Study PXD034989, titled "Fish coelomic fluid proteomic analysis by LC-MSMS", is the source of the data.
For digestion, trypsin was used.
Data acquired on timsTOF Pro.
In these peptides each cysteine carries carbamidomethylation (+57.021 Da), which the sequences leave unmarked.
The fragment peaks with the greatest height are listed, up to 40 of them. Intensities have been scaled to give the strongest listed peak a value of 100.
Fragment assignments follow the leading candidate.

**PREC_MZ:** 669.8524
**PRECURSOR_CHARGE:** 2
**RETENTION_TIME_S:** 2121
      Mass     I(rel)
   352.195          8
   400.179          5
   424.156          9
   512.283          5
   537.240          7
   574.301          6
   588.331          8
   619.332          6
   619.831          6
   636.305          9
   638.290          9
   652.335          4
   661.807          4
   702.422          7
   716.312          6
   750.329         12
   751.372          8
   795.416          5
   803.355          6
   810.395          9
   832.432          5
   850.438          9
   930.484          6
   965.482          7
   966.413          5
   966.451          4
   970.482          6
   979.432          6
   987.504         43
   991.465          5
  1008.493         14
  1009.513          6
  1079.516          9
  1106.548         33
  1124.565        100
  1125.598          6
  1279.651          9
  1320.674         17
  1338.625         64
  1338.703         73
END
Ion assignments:
* 352.195 = b3
* 400.179 = internal GNDL
* 424.156 = internal HGND
* 588.331 = y5
* 619.332 = y11^2+
* 619.831 = y11^2+ isotope
* 638.290 = b6
* 751.372 = b7
* 832.432 = b8-H2O
* 850.438 = b8
* 930.484 = y8
* 970.482 = y9-NH3
* 987.504 = y9
* 1079.516 = b10
* 1106.548 = y10-H2O
* 1124.565 = y10
* 1338.703 = prec
Ranked matches:
#1 TLHGNDLVDNLK [0.99]
Chemical formula: C57H95N17O20; Precursor error: -2.7 ppm; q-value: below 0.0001; Order not fixed by the main ion series: N5-D6, D9-N10, L11-K12